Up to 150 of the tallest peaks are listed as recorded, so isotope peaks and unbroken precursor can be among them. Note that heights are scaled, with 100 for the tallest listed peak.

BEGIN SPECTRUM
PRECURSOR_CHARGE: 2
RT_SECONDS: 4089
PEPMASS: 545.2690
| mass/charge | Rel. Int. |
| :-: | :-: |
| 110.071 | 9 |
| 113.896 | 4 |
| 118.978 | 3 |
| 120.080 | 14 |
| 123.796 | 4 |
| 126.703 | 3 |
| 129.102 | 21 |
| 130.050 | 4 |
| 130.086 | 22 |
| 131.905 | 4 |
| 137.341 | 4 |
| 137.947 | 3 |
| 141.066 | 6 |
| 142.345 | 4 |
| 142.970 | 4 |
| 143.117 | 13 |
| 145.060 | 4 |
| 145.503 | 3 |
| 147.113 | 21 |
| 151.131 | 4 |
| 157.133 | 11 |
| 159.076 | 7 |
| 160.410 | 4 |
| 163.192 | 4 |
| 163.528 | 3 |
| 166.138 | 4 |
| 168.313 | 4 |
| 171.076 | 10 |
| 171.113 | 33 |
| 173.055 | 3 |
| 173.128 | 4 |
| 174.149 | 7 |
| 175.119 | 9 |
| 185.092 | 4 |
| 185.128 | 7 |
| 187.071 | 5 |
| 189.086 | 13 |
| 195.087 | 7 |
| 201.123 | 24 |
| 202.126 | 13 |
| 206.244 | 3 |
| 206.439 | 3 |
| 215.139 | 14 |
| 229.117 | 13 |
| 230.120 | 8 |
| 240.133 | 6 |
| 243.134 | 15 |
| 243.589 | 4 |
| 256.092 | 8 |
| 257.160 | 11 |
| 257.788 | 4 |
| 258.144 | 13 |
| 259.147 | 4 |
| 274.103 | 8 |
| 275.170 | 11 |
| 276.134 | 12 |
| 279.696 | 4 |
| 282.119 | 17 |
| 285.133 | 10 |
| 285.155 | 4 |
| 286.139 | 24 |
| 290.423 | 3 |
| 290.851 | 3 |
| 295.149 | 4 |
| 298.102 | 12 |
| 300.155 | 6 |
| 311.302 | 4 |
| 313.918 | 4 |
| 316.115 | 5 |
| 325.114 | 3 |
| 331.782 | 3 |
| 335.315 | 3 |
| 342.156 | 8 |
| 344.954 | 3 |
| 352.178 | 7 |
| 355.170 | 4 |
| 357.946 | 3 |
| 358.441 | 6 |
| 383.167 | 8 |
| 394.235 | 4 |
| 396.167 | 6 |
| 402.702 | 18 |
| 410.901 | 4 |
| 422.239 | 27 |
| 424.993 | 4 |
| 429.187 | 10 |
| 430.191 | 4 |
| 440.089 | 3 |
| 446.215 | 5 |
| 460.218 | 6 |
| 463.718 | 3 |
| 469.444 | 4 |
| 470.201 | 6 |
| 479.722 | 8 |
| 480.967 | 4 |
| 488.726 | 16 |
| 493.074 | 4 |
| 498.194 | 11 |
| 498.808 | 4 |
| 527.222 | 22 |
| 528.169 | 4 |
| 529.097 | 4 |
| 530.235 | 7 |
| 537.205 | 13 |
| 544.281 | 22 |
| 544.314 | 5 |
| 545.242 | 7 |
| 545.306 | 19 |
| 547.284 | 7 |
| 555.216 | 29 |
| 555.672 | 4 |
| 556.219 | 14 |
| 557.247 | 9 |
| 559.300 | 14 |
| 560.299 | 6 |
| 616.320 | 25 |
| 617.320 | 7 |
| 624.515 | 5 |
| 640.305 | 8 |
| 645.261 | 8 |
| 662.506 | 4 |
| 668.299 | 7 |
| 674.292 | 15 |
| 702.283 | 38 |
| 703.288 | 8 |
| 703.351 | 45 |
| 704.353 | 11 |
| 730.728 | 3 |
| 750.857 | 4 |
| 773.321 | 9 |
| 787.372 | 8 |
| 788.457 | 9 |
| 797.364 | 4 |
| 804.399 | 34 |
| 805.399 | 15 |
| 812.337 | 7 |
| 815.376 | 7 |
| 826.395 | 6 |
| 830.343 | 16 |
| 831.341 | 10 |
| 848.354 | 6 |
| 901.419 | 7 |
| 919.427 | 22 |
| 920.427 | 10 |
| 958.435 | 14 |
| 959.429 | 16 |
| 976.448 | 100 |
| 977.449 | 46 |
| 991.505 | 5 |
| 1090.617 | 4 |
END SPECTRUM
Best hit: IGDTSGHFQK
Confidence in the match: 99%
Runners-up: n/a
PTMs: none
Chemical formula: C47H72N14O16
Mass error: -1.5 ppm
Share of listed intensity explained: 53%
Bonds covered: 9 of 9
Protein's organism: Homo sapiens
Fragment ions:
110.071: imm. H
120.080: imm. F
129.102: y1-H2O
130.086: y1-NH3
143.117: a2
145.060: SG internal
147.113: y1
171.076: TS-H2O internal
171.113: b2
173.055: GD internal
189.086: TS internal
195.087: GH internal
256.092: GDT-H2O internal
257.160: y2-H2O
258.144: a3
259.147: a3 isotope
274.103: GDT internal
275.170: y2
276.134: FQ internal
282.119: SGH internal
285.133: HF internal
286.139: b3
342.156: GHF internal
352.178: y6²⁺
383.167: TSGH internal
402.702: y7²⁺
422.239: y3
429.187: SGHF internal
430.191: SGHF internal isotope
460.218: y8²⁺
479.722: y9-H2O²⁺
488.726: y9²⁺
559.300: y4
560.299: y4 isotope
616.320: y5
617.320: y5 isotope
640.305: a7
668.299: b7
703.351: y6
704.353: y6 isotope
787.372: y7-NH3
797.364: b8-H2O
804.399: y7
805.399: y7 isotope
901.419: y8-H2O
919.427: y8
920.427: y8 isotope
958.435: y9-H2O
959.429: y9-NH3
976.448: y9
977.449: y9 isotope

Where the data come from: The sample material stems from Homo sapiens. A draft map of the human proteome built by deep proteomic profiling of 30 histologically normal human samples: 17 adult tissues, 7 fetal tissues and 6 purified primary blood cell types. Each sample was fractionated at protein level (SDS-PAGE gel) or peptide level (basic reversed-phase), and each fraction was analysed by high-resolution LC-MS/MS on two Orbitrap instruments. Conditions of this sample: clinical group: histologically normal; time: adult; material: pancreas; extract: basic reversed-phase peptide fractionation; method: basic reversed-phase fractionation, LTQ Orbitrap Elite; fraction: 03. Fragmentation = HCD.